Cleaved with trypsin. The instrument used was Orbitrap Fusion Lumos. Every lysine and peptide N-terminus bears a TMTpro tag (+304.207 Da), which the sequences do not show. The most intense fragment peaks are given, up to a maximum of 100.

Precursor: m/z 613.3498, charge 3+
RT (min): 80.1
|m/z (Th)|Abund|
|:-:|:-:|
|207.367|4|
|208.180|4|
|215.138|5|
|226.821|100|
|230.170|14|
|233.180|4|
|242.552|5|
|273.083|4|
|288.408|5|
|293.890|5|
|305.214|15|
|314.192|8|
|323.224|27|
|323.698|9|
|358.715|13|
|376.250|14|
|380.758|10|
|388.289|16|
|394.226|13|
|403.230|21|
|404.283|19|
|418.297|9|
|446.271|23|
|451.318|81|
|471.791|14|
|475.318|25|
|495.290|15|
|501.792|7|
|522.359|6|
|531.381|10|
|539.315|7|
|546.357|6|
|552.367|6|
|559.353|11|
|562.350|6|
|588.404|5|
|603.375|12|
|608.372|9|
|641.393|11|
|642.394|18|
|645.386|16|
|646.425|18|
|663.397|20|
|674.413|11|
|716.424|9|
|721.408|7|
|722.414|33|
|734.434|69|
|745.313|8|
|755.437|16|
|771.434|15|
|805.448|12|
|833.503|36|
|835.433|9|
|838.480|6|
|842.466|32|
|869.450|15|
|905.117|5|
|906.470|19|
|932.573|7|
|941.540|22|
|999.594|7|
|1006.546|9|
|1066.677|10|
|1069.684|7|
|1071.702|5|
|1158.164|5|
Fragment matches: 446.271 [y4], 559.353 [y5], 835.433 [y7], 906.470 [y8], 404.283 [b1], 475.318 [b2], 562.350 [b3], 663.397 [b4], 734.434 [b5], 833.503 [b6], 932.573 [b7], 642.394 [y6-CH4SO], 771.434 [y7-CH4SO], 842.466 [y8-CH4SO], 941.540 [y9-CH4SO], 645.386 [b4-H2O], 716.424 [b5-H2O], 305.214 [tag ion]
First choice: VASTAVVAEM(ox)LGLTR (secure)
Elemental formula: C73[13C]7H141N19[15N]2O25S; Theoretical neutral mass: 1837.0304 Da; Mass error: -1.5 ppm; Share of listed intensity explained: 36%; Backbone bonds with an ion: 10 of 14; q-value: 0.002; Order taken from the database: E9-M10, G12-R15